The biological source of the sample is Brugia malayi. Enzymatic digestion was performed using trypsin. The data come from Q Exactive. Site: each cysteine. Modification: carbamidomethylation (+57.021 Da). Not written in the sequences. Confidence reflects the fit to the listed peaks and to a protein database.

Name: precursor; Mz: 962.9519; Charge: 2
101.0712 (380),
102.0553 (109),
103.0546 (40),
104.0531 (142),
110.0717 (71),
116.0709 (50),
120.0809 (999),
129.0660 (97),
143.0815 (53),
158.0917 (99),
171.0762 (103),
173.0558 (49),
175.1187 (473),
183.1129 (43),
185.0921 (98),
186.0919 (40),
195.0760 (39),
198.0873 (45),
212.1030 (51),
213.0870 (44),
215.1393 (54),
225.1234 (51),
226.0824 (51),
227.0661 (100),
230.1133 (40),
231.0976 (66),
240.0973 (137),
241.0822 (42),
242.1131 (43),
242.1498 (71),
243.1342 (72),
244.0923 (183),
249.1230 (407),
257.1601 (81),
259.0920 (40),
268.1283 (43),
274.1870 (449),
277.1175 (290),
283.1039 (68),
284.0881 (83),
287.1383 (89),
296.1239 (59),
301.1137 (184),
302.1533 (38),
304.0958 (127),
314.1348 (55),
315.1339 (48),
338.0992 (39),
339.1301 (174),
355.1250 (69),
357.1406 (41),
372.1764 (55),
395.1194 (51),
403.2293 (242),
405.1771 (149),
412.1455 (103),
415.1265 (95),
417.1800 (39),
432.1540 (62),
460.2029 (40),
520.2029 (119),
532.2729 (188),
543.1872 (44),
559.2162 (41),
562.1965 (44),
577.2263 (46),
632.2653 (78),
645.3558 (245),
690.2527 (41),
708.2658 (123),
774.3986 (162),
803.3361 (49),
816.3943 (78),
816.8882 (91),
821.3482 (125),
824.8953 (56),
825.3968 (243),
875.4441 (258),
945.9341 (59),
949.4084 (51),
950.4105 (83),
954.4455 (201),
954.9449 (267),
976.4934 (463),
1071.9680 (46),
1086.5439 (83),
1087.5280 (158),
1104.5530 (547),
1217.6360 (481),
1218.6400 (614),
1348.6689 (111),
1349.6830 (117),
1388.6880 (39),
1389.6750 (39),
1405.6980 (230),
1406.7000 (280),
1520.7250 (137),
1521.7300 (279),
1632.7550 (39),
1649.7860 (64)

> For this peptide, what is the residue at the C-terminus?
That is arginine (R).

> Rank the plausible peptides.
{"FEQDGMLQTTELEEVR": 0.99}

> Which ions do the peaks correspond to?
ion	m/z
imm(Q)	101.0712
imm(E)	102.0553
imm(M)	104.0531
imm(F)	120.0809
y1-17	158.0917
DG internal	173.0558
y1	175.1187
QT-18 internal	212.1030
TE-18 internal	213.0870
EL-28 internal	215.1393
EL-18 internal	225.1234
QT internal	230.1133
TE internal	231.0976
EE-18 internal	241.0822
LQ internal	242.1498
EL internal	243.1342
QD internal	244.0923
a2	249.1230
y2-17	257.1601
EE internal	259.0920
y2	274.1870
b2	277.1175
QDG internal	301.1137
GML internal	302.1533
DGM internal	304.0958
ELE internal	372.1764
y3	403.2293
b3	405.1771
DGML internal	417.1800
QDGM internal	432.1540
QTTE internal	460.2029
b4	520.2029
y4	532.2729
b5-18	559.2162
b5	577.2263
y5	645.3558
b6-18	690.2527
b6	708.2658
y6	774.3986
b7-18	803.3361
b7	821.3482
y14^2	824.8953
y7	875.4441
b8	949.4084
precursor-17^2	954.4455
precursor-17^2 iso1	954.9449
y8	976.4934
y9-18	1086.5439
y9-17	1087.5280
y9	1104.5530
y10	1217.6360
y10 iso1	1218.6400
y11	1348.6689
y11 iso1	1349.6830
y12	1405.6980
y12 iso1	1406.7000
y13	1520.7250

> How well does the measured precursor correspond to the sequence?
Since the calculated m/z is 962.9515, the error works out to +0.4 ppm.

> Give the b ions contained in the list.
b2, b3, b4, b5, b6, b7 and b8.

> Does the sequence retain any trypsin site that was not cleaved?
Zero.

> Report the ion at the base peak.
What appears at m/z 120.0809 is imm(F), namely the immonium ion of phenylalanine.